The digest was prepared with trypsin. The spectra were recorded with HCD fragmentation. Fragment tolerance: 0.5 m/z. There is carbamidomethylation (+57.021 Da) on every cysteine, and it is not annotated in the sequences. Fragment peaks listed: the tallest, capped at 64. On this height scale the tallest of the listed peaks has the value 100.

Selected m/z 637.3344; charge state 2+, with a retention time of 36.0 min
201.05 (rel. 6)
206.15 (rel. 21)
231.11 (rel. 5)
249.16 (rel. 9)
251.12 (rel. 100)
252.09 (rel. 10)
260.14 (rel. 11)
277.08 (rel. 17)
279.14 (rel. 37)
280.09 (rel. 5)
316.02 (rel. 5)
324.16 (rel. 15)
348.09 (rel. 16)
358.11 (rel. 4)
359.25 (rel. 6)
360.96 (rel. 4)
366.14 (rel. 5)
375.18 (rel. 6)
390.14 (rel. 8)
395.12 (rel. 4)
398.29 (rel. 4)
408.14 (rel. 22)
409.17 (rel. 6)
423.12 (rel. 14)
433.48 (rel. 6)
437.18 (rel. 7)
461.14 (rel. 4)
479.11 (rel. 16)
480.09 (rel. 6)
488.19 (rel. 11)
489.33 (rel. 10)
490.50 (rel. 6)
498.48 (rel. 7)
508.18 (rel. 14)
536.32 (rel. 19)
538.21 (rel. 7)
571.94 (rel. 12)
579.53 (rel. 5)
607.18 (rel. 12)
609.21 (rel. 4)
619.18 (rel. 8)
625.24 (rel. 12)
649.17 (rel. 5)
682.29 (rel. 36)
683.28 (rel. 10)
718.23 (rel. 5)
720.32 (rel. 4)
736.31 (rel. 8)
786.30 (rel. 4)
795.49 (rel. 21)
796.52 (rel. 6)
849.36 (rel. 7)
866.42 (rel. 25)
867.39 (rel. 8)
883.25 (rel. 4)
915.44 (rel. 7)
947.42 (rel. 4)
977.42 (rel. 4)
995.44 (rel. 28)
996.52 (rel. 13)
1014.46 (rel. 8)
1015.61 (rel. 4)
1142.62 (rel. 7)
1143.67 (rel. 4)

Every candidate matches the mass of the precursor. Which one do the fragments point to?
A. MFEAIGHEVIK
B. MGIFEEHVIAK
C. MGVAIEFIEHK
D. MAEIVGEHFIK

Candidate A.

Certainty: 0.99
Matched peaks: 260.14 y2, 359.25 y3, 488.19 y4, 625.24 y5, 682.29 y6, 795.49 y7, 398.29 y7 2+, 866.42 y8, 995.44 y9, 1142.62 y10, 571.94 y10 2+, 279.14 b2, 408.14 b3, 479.11 b4, 649.17 b6, 786.30 b7, 915.44 b8, 1014.46 b9, 607.18 y5-H2O, 849.36 y8-NH3, 977.42 y9-H2O, 390.14 b3-H2O, 461.14 b4-H2O, 251.12 a2, 409.17 b3 isotope, 480.09 b4 isotope, 683.28 y6 isotope, 796.52 y7 isotope, 867.39 y8 isotope, 996.52 y9 isotope, 1015.61 b9 isotope, 1143.67 y10 isotope